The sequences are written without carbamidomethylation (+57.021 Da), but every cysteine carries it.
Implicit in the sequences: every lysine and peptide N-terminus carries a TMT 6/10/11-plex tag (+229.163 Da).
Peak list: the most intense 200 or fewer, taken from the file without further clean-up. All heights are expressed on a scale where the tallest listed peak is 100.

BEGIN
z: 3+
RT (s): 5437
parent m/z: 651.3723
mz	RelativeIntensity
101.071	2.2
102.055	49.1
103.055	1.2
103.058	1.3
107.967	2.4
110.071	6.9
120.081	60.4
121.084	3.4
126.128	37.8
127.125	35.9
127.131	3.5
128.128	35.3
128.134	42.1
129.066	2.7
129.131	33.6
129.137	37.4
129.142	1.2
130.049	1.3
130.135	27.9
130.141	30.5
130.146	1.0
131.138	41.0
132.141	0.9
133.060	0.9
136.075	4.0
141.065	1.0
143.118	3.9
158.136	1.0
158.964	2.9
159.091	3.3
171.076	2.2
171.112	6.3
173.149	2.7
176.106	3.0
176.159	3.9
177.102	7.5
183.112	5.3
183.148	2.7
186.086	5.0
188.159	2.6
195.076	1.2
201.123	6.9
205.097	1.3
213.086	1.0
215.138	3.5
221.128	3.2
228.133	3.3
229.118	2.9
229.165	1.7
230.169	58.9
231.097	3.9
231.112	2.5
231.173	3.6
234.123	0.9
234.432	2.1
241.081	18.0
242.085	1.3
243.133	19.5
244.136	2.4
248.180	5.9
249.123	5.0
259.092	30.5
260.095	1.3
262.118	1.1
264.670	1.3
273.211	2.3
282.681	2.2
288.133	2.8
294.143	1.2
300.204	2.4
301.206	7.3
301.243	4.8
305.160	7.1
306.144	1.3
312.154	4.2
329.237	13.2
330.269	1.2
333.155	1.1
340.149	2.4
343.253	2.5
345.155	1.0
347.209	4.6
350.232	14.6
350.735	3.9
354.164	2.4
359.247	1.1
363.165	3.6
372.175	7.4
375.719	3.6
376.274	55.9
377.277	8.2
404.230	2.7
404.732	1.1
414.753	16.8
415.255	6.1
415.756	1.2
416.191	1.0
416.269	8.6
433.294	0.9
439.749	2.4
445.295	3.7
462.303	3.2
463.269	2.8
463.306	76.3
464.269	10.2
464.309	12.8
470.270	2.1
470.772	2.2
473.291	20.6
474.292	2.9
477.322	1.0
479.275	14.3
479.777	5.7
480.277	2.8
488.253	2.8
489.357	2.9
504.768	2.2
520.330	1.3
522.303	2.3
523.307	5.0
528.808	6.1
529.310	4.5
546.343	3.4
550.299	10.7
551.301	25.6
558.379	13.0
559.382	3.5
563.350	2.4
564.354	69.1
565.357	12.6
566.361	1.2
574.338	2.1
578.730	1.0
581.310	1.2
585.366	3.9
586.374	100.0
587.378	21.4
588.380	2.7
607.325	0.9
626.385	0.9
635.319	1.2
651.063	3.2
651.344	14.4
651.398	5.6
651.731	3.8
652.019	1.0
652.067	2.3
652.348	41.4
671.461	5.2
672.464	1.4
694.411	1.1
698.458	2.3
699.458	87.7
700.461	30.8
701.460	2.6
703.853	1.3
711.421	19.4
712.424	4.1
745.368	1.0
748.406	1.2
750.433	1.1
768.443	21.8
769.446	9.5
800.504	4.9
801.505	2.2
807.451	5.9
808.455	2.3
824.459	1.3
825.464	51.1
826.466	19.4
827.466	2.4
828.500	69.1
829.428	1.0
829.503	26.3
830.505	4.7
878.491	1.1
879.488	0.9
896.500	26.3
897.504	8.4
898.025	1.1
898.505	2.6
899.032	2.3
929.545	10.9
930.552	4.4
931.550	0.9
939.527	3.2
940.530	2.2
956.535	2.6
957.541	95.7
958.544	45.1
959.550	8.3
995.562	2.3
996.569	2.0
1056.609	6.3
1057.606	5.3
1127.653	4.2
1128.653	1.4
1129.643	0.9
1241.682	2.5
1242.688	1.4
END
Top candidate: VSGLLEEVAGGFTSK, probability 99%
PTMs: only the fixed ones; Chemical formula: C82[13C]8H148N18[15N]2O27; Calculated monoisotopic mass: 1951.1032 Da; Share of listed intensity explained: 83%; Backbone bonds with an ion: 14 of 14; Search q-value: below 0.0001; Measured neutral mass: 1951.095 Da
Fragment matches:
101.071 int(AG-CO)
102.055 immonium E
103.058 immonium E M+1
120.081 immonium F
121.084 immonium F M+1
126.128 tag reporter
127.125 tag reporter
127.131 tag reporter
128.128 tag reporter
128.134 tag reporter
129.066 int(AG)
129.131 tag reporter
129.137 tag reporter
129.142 tag reporter
130.135 tag reporter
130.141 tag reporter
130.146 tag reporter
131.138 tag reporter
132.141 tag reporter M+1
143.118 int(GL-CO)
171.112 int(GL)
177.102 int(GF-CO)
186.086 int(AGG)
201.123 int(EV-CO)
205.097 int(GF)
215.138 int(LE-CO)
221.128 int(FT-CO)
228.133 int(VAG)
229.118 int(EV)
230.169 whole tag
231.097 int(EE-CO)
231.112 int(FT-H2O)
231.173 whole tag M+1
241.081 int(EE-H2O)
242.085 int(EE-H2O) M+1
243.133 int(LE)
244.136 int(LE) M+1
249.123 int(FT)
259.092 int(EE)
260.095 int(EE) M+1
262.118 int(GGF)
282.681 y(3)²⁺
288.133 int(GFT-H2O)
301.243 a(1)
306.144 int(GFT)
329.237 b(1)
333.155 int(AGGF)
347.209 y(4)-H2O²⁺
354.164 int(LEE-H2O)
359.247 y(1)-NH3
363.165 int(GGFT)
372.175 int(LEE)
375.719 y(5)-H2O²⁺
376.274 y(1)
377.277 y(1) M+1
404.230 y(6)-H2O²⁺
404.732 y(6)-H2O²⁺ M+1
416.269 b(2)
439.749 y(7)-H2O²⁺
445.295 a(3)
463.306 y(2)
464.309 y(2) M+1
473.291 b(3)
474.292 b(3) M+1
546.343 y(3)-H2O
558.379 a(4)
559.382 a(4) M+1
564.354 y(3)
565.357 y(3) M+1
566.361 y(3) M+2
586.374 b(4)
587.378 b(4) M+1
588.380 b(4) M+2
671.461 a(5)
672.464 a(5) M+1
699.458 b(5)
700.461 b(5) M+1
701.460 b(5) M+2
711.421 y(4)
712.424 y(4) M+1
750.433 y(5)-H2O
768.443 y(5)
769.446 y(5) M+1
800.504 a(6)
801.505 a(6) M+1
807.451 y(6)-H2O
808.455 y(6)-H2O M+1
825.464 y(6)
826.466 y(6) M+1
827.466 y(6) M+2
828.500 b(6)
829.503 b(6) M+1
830.505 b(6) M+2
878.491 y(7)-H2O
879.488 y(7)-H2O M+1
896.500 y(7)
897.504 y(7) M+1
898.505 y(7) M+2
929.545 a(7)
930.552 a(7) M+1
931.550 a(7) M+2
939.527 b(7)-H2O
940.530 b(7)-H2O M+1
957.541 b(7)
958.544 b(7) M+1
959.550 b(7) M+2
995.562 y(8)
996.569 y(8) M+1
1056.609 b(8)
1057.606 b(8) M+1
1127.653 b(9)
1128.653 b(9) M+1
1241.682 b(11)
1242.688 b(11) M+1

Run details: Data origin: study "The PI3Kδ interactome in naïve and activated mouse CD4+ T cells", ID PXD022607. Sample source (organism): Mus musculus. Streptavidin pull-down of p110δ-AviTag or control from lysates; in-gel trypsin digestion; TMT10plex labelling; high-pH reversed-phase fractionation; nLC-MS/MS on Q Exactive Plus with HCD. Recorded for this sample: material: CD4+ T cell blasts; extract: streptavidin affinity purification; mixed: p110δ-AviTag vs control pull-down, unstimulated vs TCR-stimulated. The digest was prepared with trypsin. Measured on Q Exactive Plus (HCD).